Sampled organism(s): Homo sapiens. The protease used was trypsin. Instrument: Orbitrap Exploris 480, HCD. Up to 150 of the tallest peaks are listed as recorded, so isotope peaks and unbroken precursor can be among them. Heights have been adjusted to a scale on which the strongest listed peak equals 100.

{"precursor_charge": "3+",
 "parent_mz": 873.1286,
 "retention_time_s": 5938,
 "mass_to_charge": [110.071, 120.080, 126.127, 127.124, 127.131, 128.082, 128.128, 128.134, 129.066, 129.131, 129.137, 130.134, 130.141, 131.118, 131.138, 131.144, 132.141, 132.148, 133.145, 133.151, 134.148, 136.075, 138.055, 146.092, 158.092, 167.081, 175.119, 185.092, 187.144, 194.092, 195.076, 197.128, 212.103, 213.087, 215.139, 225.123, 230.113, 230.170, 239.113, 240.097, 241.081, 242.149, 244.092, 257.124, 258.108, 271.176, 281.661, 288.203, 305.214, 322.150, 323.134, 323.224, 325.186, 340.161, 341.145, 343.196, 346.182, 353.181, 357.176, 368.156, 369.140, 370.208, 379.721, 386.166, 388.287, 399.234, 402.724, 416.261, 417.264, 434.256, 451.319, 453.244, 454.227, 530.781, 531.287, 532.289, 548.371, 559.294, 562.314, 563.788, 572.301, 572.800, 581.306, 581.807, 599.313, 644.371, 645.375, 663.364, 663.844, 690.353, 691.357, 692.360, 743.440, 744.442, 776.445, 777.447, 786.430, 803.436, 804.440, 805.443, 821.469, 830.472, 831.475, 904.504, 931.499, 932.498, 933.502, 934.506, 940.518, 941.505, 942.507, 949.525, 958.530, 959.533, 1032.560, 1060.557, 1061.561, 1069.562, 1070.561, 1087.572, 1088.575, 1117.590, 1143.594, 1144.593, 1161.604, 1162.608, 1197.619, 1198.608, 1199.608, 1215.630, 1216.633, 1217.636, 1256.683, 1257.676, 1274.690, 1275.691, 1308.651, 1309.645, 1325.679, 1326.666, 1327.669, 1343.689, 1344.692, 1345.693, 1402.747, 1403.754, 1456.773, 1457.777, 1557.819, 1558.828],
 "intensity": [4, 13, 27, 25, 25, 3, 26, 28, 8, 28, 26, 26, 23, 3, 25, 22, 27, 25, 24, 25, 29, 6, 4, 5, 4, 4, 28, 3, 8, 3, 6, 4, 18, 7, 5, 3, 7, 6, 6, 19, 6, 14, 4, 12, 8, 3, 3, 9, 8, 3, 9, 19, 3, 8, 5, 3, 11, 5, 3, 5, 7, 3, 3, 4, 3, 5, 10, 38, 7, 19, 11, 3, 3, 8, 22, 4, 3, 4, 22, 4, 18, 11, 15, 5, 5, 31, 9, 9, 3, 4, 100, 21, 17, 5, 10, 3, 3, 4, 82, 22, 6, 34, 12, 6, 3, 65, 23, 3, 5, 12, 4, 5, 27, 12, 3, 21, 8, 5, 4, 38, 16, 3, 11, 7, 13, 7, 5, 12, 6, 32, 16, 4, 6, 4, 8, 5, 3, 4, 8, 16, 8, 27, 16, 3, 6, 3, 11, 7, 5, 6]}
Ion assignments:
y1	175.119
y2	288.203
y3	416.261
y4	531.287
y5	644.371
y6	743.440
y7	830.472
y8	958.530
y9	1087.572
y10	1215.630
y11	1343.689
y12	1456.773
y13	1557.819
b1	434.256
b2	562.314
b3	691.357
b4	804.440
b5	932.498
b6	1060.557
b7	1161.604
b8	1274.690
b9	1402.747
y1-NH3	158.092
y2-NH3	271.176
y3-NH3	399.234
y8-H2O	940.518
y8-NH3	941.505
y9-H2O	1069.562
y10-H2O	1197.619
y10-NH3	1198.608
y10-H2O^2	599.313
y11-H2O	1325.679
y11-NH3	1326.666
b4-H2O	786.430
b7-H2O	1143.594
b8-H2O	1256.683
a3	663.364
a4	776.445
a5	904.504
a6	1032.560
int TL-CO	187.144
int TL-H2O	197.128
int QT-H2O	212.103
int TL	215.139
int QT	230.113
int QE-H2O	240.097
int LQ	242.149
int DQ	244.092
int QQ	257.124
int QE	258.108
int QTL-H2O	325.186
int QTL	343.196
int LDQ	357.176
int QQE-H2O	368.156
int LQQ	370.208
int QQE	386.166
intact tag	305.214
reporter	126.127
reporter	127.124
reporter	127.131
reporter	128.128
reporter	128.134
reporter	129.131
reporter	129.137
reporter	130.134
reporter	130.141
reporter	131.138
reporter	131.144
reporter	132.141
reporter	132.148
reporter	133.145
reporter	133.151
reporter	134.148
y3 13C	417.264
y4 13C	532.289
y5 13C	645.375
b3 13C	692.360
y6 13C	744.442
a4 13C	777.447
b4 13C	805.443
y7 13C	831.475
b5 13C	933.502
b5 13C2	934.506
y8-NH3 13C	942.507
y8 13C	959.533
b6 13C	1061.561
y9-H2O 13C	1070.561
y9 13C	1088.575
b7-H2O 13C	1144.593
b7 13C	1162.608
y10-NH3 13C	1199.608
y10 13C	1216.633
y10 13C2	1217.636
b8-H2O 13C	1257.676
b8 13C	1275.691
y11-NH3 13C	1327.669
y11 13C	1344.692
y11 13C2	1345.693
b9 13C	1403.754
y12 13C	1457.777
y13 13C	1558.828
Match: [+304.2071]-EQELQQTLQQEQSVLDQLR
ID confidence: near certain
Next best: n/a
Chemical formula: C104[13C]7H186N30[15N]2O40; Mass error: -1.5 ppm; Cleavages seen: 18 of 18; Species: Homo sapiens; Residues whose order the peaks leave open: none